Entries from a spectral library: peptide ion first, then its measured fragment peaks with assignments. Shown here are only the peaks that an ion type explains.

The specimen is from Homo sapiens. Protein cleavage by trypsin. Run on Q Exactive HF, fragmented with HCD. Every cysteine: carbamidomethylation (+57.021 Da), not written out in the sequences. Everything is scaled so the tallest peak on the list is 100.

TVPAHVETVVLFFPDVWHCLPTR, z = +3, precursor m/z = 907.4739
[201.123, 12] [b2+], [209.104, 3] [internal AH], [209.140, 3] [internal HV-CO], [213.087, 11] [internal PD], [213.160, 5] [internal VL],
[237.134, 3] [internal HV], [280.166, 3] [b3-H2O+], [306.155, 17] [internal PAH], [312.155, 15] [internal PDV], [373.219, 19] [y3+],
[392.201, 4] [y6++], [405.225, 13] [internal VPAH], [485.239, 4] [y7++], [486.302, 10] [y4+], [488.263, 5] [b5-H2O+],
[498.234, 5] [internal PDVW], [534.270, 11] [internal PAHVE], [534.774, 12] [y8++], [592.296, 4] [y9++], [635.312, 14] [internal PAHVET],
[640.815, 39] [y10++], [646.334, 23] [y5+], [714.348, 13] [y11++], [716.373, 13] [b7-H2O+], [734.390, 19] [b7+],
[783.401, 37] [y6+], [817.418, 6] [b8-H2O+], [835.433, 12] [b8+], [916.488, 18] [b9-H2O+], [934.499, 16] [b9+],
[969.472, 24] [y7+], [1033.574, 30] [b10+], [1068.537, 21] [y8+], [1146.654, 15] [b11+], [1183.580, 14] [y9+],
[1280.621, 100] [y10+], [1427.691, 32] [y11+], [1574.743, 23] [y12+], [1687.823, 6] [y13+]
Reliability: 0.95